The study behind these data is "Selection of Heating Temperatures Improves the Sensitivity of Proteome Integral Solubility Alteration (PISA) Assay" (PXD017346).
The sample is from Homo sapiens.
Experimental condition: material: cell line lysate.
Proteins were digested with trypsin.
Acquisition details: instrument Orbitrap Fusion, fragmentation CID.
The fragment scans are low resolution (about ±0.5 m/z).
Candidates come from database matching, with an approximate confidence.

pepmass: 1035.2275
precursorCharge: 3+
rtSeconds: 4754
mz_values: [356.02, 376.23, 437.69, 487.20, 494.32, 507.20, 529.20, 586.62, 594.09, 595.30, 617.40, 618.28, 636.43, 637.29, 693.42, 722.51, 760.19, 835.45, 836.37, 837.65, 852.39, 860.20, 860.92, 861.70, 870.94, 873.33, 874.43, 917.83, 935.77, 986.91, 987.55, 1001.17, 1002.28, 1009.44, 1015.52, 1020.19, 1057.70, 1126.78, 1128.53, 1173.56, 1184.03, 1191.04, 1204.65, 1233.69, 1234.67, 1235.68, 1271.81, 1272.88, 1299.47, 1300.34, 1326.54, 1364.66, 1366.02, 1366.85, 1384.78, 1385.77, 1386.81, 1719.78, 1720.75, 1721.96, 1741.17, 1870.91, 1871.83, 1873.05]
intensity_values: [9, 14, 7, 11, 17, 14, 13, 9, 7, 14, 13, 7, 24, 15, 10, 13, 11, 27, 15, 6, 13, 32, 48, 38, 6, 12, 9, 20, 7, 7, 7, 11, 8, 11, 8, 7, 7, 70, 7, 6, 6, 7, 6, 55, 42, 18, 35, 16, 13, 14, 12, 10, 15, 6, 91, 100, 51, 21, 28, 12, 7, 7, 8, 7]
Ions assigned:
- y(1) +K[TMT6plex], 376.23
- y(2) +M, 507.20
- y(4) +QS, 722.51
- y(5) +L, 835.45
- y(9), 1233.69
- y(9)^2, 617.40
- y(13), 1719.78
- y(13)^2, 860.92
- b(6), 873.33
- b(8) +LA, 1057.70
- b(10) +DV, 1271.81
- b(10)^2, 636.43
- b(11) +L, 1384.78
- b(14)^2 +PEE, 870.94
- b(15) +M, 1870.91
- b(22)^2, 1299.47
- y(10) or b(23)^2, 1364.66
- y(5) 13C, 836.37
- y(9) 13C, 1234.67
- b(10) 13C, 1272.88
- y(13) 13C, 1720.75
- b(15) 13C, 1871.83
Ranking:
* [TMT6plex]-TDSINILADVLPEEMPTTVLQSMK[TMT6plex] | confident, 99%
Calculated mass: 3102.6598 Da | Precursor error: +0.3 ppm | Protein: Striatin-interacting protein 1 (STRIP1, Q5VSL9) | Location: 539-562 | Protein's organism: Homo sapiens